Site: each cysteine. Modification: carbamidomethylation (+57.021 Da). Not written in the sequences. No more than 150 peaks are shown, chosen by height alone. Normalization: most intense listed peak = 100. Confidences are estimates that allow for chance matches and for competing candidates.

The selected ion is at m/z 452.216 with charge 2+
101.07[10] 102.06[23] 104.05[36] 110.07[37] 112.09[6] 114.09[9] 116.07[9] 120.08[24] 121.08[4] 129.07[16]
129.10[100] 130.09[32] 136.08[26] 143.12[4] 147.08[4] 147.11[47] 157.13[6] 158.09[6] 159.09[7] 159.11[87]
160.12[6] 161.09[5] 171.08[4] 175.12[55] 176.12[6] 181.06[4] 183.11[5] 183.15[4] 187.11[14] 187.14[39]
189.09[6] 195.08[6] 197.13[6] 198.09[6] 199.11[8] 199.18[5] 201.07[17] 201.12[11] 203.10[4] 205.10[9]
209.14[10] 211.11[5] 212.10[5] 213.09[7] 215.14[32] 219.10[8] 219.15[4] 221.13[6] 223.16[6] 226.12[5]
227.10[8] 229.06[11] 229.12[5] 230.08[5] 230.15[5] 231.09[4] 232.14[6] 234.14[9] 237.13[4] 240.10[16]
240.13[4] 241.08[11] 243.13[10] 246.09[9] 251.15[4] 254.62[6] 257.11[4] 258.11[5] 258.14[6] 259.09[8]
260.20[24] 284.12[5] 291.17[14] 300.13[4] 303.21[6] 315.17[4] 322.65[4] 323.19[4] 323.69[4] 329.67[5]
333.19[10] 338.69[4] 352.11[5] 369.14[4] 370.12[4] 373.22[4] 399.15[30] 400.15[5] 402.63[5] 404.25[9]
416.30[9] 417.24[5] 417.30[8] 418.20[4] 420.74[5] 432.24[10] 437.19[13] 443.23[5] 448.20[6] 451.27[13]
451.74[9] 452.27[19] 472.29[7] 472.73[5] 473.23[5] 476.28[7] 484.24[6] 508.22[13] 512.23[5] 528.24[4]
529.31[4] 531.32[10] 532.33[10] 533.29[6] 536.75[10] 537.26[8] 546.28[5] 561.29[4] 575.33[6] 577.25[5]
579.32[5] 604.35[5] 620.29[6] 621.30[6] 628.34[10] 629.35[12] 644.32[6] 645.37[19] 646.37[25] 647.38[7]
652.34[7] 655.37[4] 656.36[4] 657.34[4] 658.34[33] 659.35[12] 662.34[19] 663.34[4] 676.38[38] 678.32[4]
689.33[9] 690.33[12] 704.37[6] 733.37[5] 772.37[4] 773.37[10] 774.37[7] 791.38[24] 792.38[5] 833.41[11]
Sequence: MNPEGDIK, probability 95%
Calculated mass: 902.4168 Da; Intensity explained: 21%; Species: Homo sapiens; Neutral mass: 902.417 Da; Residues whose order the peaks leave open: M1-N2, G5-D6
Labelled peaks: imm E 102.06, imm M 104.05, y1-H2O 129.10, y1-NH3 130.09, y1 147.11, b2-NH3 229.06, b2 246.09, y2 260.20, y6++ 329.67, y4 432.24, y5 561.29, y6 658.34, y6 13C 659.35

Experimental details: Species sampled: Homo sapiens. Sample conditions: strain: VCaP; material: prostate cancer cell line. Protein cleavage by trypsin. The spectra come from Q Exactive Plus, and fragmentation was by HCD.